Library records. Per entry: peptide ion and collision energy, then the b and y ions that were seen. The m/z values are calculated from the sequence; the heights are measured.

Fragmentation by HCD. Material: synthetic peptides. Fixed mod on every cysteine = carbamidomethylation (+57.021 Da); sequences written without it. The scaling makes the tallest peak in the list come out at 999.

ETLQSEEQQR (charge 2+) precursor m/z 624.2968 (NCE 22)
* 175.1190:120 y1
* 231.0975:110 b2
* 303.1775:120 y2
* 344.1816:60 b3
* 431.2361:150 y3
* 452.7096:180 y7²⁺
* 472.2402:140 b4
* 509.2516:370 y8²⁺
* 559.2722:50 b5
* 559.7755:50 y9²⁺
* 560.2787:330 y4
* 688.3148:30 b6
* 689.3213:280 y5
* 776.3533:999 y6
* 817.3574:20 b7
* 904.4119:330 y7
* 945.4160:20 b8
* 1017.4960:110 y8
* 1073.4746:20 b9

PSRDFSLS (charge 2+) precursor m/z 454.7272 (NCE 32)
* 106.0499:280 y1
* 185.0921:10 b2
* 219.1339:110 y2
* 228.6137:50 b4²⁺
* 302.1479:60 b5²⁺
* 341.1932:40 b3
* 345.6639:250 b6²⁺
* 402.2060:10 b7²⁺
* 456.2201:120 b4
* 603.2885:130 b5
* 690.3206:999 b6
* 724.3624:30 y6
* 803.4046:200 b7
* 811.3945:160 y7

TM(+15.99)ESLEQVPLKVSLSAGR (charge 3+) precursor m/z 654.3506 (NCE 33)
* 175.1190:90 y1
* 249.0903:270 b2
* 378.1329:50 b3
* 390.2096:70 y4
* 409.2481:50 y8²⁺
* 465.1650:30 b4
* 465.7902:20 y9²⁺
* 503.2936:60 y5
* 514.3166:240 y10²⁺
* 563.8508:70 y11²⁺
* 590.3256:260 y6
* 627.8801:40 y12²⁺
* 689.3940:260 y7
* 692.4014:130 y13²⁺
* 748.9434:120 y14²⁺
* 792.4594:170 y15²⁺
* 817.4890:170 y8
* 835.3502:20 b7
* 856.9807:270 y16²⁺
* 930.5731:80 y9
* 934.4186:20 b8
* 1027.6259:999 y10
* 1126.6942:110 y11
* 1144.5554:10 b10
* 1254.7528:50 y12
* 1383.7954:10 y13

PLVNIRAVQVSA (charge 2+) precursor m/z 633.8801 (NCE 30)
* 177.0870:178 y2
* 211.1441:511 b2
* 276.1554:214 y3
* 310.2125:71 b3
* 382.7425:59 b7²⁺
* 404.2140:24 y4
* 424.2554:36 b4
* 432.2767:48 b8²⁺
* 496.3060:999 b9²⁺
* 503.2824:24 y5
* 537.3395:36 b5
* 545.8402:143 b10²⁺
* 589.3562:59 b11²⁺
* 693.4406:24 b6
* 730.4206:59 y7
* 764.4777:321 b7
* 843.5047:24 y8
* 863.5461:155 b8
* 957.5476:166 y9
* 991.6047:606 b9
* 1056.6160:464 y10
* 1090.6731:71 b10
* 1169.7001:83 y11

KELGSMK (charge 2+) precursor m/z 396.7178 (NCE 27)
* 147.1128:380 y1
* 258.1448:100 b2
* 278.1533:120 y2
* 365.1853:70 y3
* 371.2289:30 b3
* 422.2068:240 y4
* 515.2824:100 b5
* 535.2908:719 y5
* 646.3229:320 b6
* 664.3334:999 y6

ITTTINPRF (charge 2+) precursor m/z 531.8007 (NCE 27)
* 166.0863:50 y1
* 215.1390:390 b2
* 323.6872:20 y5²⁺
* 374.2110:20 y6²⁺
* 417.2344:40 b4
* 419.2401:190 y3
* 424.7349:90 y7²⁺
* 475.2587:40 y8²⁺
* 530.3184:10 b5
* 533.2831:390 y4
* 646.3671:330 y5
* 747.4148:360 y6
* 848.4625:999 y7
* 949.5101:310 y8

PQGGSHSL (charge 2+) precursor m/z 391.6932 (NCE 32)
* 110.0706:999 immonium H
* 132.1019:370 y1
* 219.1339:370 y2
* 226.1186:460 b2
* 282.6299:430 b6²⁺
* 326.1459:80 b7²⁺
* 356.1928:330 y3
* 427.1936:160 b5
* 443.2249:70 y4
* 500.2463:90 y5
* 557.2678:370 y6
* 564.2525:60 b6
* 651.2845:120 b7
* 685.3264:160 y7

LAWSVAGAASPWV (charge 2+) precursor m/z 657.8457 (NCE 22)
* 118.0863:150 y1
* 185.1284:80 b2
* 304.1656:80 y2
* 401.2183:999 y3
* 458.2398:70 b4
* 488.2504:370 y4
* 559.2875:110 y5
* 628.3453:160 b6
* 630.3246:120 y6
* 687.3461:240 y7
* 756.4039:80 b8
* 758.3832:260 y8
* 827.4410:190 b9
* 914.4730:280 b10
* 944.4836:90 y10

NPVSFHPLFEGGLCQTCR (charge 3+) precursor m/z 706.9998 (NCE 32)
* 175.1190:110 y1
* 212.1030:130 b2
* 311.1714:160 b3
* 335.1496:80 y2
* 362.6469:230 y5²⁺
* 390.1954:30 b7²⁺
* 419.1889:40 y6²⁺
* 436.1973:290 y3
* 446.7374:30 b8²⁺
* 447.6996:20 y7²⁺
* 476.2104:30 y8²⁺
* 564.2559:480 y4
* 584.7929:30 b10²⁺
* 682.3307:150 b6
* 698.3564:30 b13²⁺
* 719.3343:160 y12²⁺
* 724.2865:999 y5
* 787.8638:120 y13²⁺
* 837.3705:150 y6
* 894.3920:210 y7
* 904.9140:270 y15²⁺
* 951.4135:749 y8
* 954.4482:240 y16²⁺
* 1002.9745:30 y17²⁺
* 1080.4561:350 y9
* 1168.5786:100 b10
* 1227.5245:460 y10
* 1282.6215:80 b12
* 1340.6085:70 y11
* 1437.6614:400 y12

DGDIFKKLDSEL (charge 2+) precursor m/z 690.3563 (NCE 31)
* 132.1019:80 y1
* 173.0557:90 b2
* 261.1445:40 y2
* 288.0826:999 b3
* 348.1765:70 y3
* 401.1667:260 b4
* 459.2582:20 b8²⁺
* 463.2035:20 y4
* 490.2766:60 y8²⁺
* 516.7717:110 b9²⁺
* 546.8186:190 y9²⁺
* 548.2351:100 b5
* 560.2877:80 b10²⁺
* 576.2875:50 y5
* 604.3321:120 y10²⁺
* 624.8090:390 b11²⁺
* 632.8428:350 y11²⁺
* 676.3301:30 b6
* 704.3825:210 y6
* 804.4250:70 b7
* 832.4775:240 y7
* 917.5091:100 b8
* 979.5459:400 y8
* 1032.5360:160 b9
* 1092.6299:40 y9
* 1119.5681:60 b10
* 1207.6569:20 y10
* 1248.6107:20 b11

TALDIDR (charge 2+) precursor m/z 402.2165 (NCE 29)
* 173.0921:460 b2
* 175.1190:310 y1
* 286.1761:20 b3
* 290.1459:50 y2
* 316.1741:20 y5²⁺
* 403.2299:480 y3
* 518.2569:649 y4
* 631.3409:999 y5
* 702.3781:200 y6

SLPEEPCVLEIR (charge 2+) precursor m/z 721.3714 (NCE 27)
* 201.1234:30 b2
* 288.2030:30 y2
* 417.2456:20 y3
* 443.7444:30 y7²⁺
* 530.3297:20 y4
* 621.3134:999 y10²⁺
* 886.4815:250 y7
* 1015.5241:70 y8
* 1144.5667:30 y9
* 1241.6195:80 y10